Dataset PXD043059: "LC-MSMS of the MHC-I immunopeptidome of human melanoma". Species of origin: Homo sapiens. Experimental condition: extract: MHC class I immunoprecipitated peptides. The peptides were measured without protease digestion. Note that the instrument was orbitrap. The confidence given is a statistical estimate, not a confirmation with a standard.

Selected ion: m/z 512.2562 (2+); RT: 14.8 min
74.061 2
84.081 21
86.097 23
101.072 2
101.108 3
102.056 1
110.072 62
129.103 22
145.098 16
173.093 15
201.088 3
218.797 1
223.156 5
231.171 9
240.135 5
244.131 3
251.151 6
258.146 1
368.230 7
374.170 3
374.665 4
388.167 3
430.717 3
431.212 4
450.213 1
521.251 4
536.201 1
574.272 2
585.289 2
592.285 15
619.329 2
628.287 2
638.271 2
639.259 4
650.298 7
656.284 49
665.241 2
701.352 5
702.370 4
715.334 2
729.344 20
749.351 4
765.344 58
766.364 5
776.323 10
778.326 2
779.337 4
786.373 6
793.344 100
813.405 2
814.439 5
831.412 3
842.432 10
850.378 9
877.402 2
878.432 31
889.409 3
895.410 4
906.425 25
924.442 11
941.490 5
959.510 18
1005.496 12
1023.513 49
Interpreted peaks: 231.171 (y2) | 368.230 (y3) | 619.329 (y6) | 766.364 (y7) | 895.410 (y8) | 258.146 (b2) | 656.284 (b6) | 793.344 (b7) | 906.425 (b8) | 702.370 (y7-CH4SO) | 831.412 (y8-CH4SO) | 877.402 (y8-H2O) | 240.135 (b2-H2O) | 592.285 (b6-CH4SO) | 638.271 (b6-H2O) | 639.259 (b6-NH3) | 729.344 (b7-CH4SO) | 776.323 (b7-NH3) | 388.167 (b7-H2O^2) | 842.432 (b8-CH4SO) | 101.108 (a1) | 628.287 (a6) | 765.344 (a7) | 878.432 (a8) | 1023.513 (parent) | 223.156 (int. HI-CO) | 251.151 (int. HI) | 84.081 (Imm-K-NH3) | 86.097 (Imm-L/I) | 102.056 (Imm-E) | 110.072 (Imm-H)
Call: KEM(+15.99)GGHHIV - firm, 99%
Mods: oxidation on M3
Molecular formula: C43H70N14O13S
Calculated monoisotopic mass: 1022.4967 Da
Mass error: +1.1 ppm
Intensity explained: 75%
Source protein: Hypoxanthine-guanine phosphoribosyltransferase (HPRT1, P00492)
Protein positions: 55-63
Protein's organism: Homo sapiens
Measured neutral mass: 1022.498 Da